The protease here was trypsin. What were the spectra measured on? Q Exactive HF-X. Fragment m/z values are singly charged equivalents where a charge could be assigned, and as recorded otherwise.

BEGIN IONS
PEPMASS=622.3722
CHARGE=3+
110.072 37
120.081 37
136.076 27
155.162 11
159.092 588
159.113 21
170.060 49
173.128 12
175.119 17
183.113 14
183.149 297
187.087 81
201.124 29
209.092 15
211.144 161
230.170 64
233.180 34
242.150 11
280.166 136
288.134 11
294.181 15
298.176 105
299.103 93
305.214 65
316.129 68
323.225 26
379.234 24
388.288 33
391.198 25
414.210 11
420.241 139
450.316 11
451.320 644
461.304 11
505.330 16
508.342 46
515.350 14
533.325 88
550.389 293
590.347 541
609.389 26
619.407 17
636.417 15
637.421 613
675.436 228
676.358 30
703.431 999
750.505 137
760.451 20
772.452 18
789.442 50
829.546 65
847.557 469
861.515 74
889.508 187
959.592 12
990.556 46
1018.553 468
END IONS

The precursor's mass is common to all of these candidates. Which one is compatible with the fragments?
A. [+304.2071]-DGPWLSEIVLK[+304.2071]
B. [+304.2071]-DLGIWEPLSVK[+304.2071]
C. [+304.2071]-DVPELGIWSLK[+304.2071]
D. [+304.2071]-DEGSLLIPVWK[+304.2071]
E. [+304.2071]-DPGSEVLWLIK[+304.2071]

Chosen: B ([+304.2071]-DLGIWEPLSVK[+304.2071]).

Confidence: secure
Explained peaks: b4 = 703.43, y1 = 451.32, y3 = 637.42, immonium W = 159.09, b3 = 590.35, y5 = 847.56, b6 = 1018.55, int. PL-28 = 183.15, y2 = 550.39, a4 = 675.44, b5 = 889.51, int. PL = 211.14, b1 = 420.24, y4 = 750.51, int. PLS-18 = 280.17, int. PLS = 298.18, b2 = 533.33, a5 = 861.52, int. WE = 316.13, tag ion = 305.21, y5-18 = 829.55, a6 = 990.56, int. LS = 201.12, y3-18 = 619.41, a2 = 505.33, int. LS-18 = 183.11, int. LS-28 = 173.13, int. WE-28 = 288.13